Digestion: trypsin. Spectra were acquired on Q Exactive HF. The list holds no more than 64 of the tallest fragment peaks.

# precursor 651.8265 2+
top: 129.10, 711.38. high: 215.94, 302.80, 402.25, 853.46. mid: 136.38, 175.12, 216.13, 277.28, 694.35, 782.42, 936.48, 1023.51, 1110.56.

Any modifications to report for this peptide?
Reportable modification: yes; oxidation on M4.

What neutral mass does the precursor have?
Subtract 1.00728 from the m/z and multiply the result by 2: 1301.638 Da.

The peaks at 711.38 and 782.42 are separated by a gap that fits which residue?
They sit 71.04 apart, and that matches alanine (A) (residue mass 71.04).

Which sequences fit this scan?
KSSM[Oxidation]AAPPDNLR
Match probability: 0.99

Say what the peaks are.
175.12 (y1 +R); 402.25 (y3 +NL); 711.38 (y6 +PPD); 782.42 (y7 +A); 853.46 (y8 +A); 216.13 (b2 +KS); 694.35 (y6-NH3); 1110.56 (y11-CH4SO)